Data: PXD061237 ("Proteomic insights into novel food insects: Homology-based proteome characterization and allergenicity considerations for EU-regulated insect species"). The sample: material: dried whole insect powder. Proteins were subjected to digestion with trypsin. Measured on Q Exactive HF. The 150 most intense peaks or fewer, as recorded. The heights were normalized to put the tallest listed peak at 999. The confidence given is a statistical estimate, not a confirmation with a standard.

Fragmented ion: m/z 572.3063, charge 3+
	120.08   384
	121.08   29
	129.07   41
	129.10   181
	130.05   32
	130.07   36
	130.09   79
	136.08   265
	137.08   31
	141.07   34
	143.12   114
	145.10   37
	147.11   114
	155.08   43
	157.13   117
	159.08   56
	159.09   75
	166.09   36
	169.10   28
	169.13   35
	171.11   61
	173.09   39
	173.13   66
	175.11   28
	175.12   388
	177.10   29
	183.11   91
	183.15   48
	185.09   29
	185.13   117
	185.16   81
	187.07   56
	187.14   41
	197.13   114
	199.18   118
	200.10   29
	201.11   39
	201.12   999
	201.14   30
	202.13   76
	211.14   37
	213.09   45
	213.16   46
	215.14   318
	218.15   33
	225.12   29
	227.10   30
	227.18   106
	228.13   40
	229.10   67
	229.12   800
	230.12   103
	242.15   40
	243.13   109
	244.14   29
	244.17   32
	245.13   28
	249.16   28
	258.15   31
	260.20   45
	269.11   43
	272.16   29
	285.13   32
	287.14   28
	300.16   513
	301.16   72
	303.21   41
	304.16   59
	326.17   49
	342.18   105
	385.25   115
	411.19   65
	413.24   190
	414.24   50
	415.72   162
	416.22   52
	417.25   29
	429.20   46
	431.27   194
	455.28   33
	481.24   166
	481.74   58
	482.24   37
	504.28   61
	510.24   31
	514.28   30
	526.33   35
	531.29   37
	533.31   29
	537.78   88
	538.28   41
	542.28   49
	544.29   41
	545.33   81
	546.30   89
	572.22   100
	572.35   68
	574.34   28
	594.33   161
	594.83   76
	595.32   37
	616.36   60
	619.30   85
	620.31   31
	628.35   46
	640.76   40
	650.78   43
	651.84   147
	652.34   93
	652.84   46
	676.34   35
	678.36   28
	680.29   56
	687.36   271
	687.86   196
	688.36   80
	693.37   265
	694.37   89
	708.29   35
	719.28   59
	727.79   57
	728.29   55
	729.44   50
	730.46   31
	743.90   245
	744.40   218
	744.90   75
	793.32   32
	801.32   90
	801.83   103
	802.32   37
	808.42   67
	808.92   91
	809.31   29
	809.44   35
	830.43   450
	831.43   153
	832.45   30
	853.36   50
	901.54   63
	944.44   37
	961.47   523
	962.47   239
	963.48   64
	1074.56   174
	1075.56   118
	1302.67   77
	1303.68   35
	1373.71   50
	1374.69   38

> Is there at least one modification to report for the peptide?
No modifications to list.

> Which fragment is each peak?
175.12 y1, 303.21 y2, 431.27 y3, 546.30 y4, 693.37 y5, 830.43 y6, 415.72 y6^2, 961.47 y7, 481.24 y7^2, 1074.56 y8, 537.78 y8^2, 594.33 y9^2, 1302.67 y10, 651.84 y10^2, 1373.71 y11, 687.36 y11^2, 743.90 y12^2, 808.42 y13^2, 229.12 b2, 413.24 b4, 676.34 y5-NH3, 944.44 y7-NH3, 678.36 y11-H2O^2, 201.12 a2, 385.25 a4, 157.13 int. IA-CO, 159.08 int. AD-CO, 185.13 int. IA, 187.07 int. AD, 199.18 int. LI-CO, 215.14 int. EI-CO, 225.12 int. EI-H2O, 227.18 int. LI, 243.13 int. EI, 269.11 int. MH, 285.13 int. HF, 300.16 int. IAD, 429.20 int. EIAD, 120.08 imm F, 121.08 imm F 13C, 202.13 a2 13C, 230.12 b2 13C, 244.14 int. EI 13C, 301.16 int. IAD 13C, 414.24 b4 13C, 416.22 y6^2 13C, 481.74 y7^2 13C, 482.24 y7^2 13C2, 538.28 y8^2 13C, 594.83 y9^2 13C, 595.32 y9^2 13C2, 652.34 y10^2 13C, 652.84 y10^2 13C2, 687.86 y11^2 13C, 688.36 y11^2 13C2, 694.37 y5 13C, 744.40 y12^2 13C, 744.90 y12^2 13C2, 808.92 y13^2 13C, 831.43 y6 13C, 962.47 y7 13C, 963.48 y7 13C2, 1075.56 y8 13C, 1303.68 y10 13C

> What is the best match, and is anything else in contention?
{"VEIADLIMHFDQKR": 0.99}

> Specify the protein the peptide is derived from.
Vitellogenin B (A0A4Y5R7W2, Locusta migratoria), residues 1172 to 1185.